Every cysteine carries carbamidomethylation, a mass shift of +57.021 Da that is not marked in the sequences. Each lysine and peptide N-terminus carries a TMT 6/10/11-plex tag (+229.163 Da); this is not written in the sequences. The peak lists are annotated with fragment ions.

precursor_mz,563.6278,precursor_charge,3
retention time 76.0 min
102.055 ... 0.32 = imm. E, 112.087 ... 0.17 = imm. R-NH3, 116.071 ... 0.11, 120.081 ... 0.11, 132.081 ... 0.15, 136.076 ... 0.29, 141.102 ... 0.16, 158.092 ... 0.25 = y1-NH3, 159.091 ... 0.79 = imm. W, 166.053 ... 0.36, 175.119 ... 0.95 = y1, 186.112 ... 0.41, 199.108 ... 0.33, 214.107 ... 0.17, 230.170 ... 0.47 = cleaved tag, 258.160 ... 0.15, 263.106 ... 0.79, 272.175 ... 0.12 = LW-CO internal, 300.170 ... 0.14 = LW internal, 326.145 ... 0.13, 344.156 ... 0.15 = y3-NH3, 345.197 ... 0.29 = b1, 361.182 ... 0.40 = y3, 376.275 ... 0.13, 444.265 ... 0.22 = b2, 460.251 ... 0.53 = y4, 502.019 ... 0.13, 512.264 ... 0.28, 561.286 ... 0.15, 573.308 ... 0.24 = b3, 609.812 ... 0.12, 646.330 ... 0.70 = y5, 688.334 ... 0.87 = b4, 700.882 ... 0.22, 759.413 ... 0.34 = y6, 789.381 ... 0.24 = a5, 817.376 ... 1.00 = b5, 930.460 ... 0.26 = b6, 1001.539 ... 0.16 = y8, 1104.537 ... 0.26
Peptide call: DVEDEILWVGER
P(correct): 99%
Modified residues: only the fixed ones
Chemical formula: C72[13C]4H118N17[15N]O25
Calculated mass: 1687.8620 Da
Matched intensity: 66%
Backbone bonds with an ion: 10 of 11
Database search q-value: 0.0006
Protein: Spectrin beta chain, non-erythrocytic 1 (SPTBN1, Q01082)
Measured neutral mass: 1687.862 Da

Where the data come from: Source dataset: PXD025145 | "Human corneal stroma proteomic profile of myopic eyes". The sample was taken from Homo sapiens. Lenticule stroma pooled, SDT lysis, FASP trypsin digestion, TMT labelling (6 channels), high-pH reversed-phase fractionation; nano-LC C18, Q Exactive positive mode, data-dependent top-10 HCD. The sample was digested using trypsin. MS2 spectra: HCD, acquired on Q Exactive.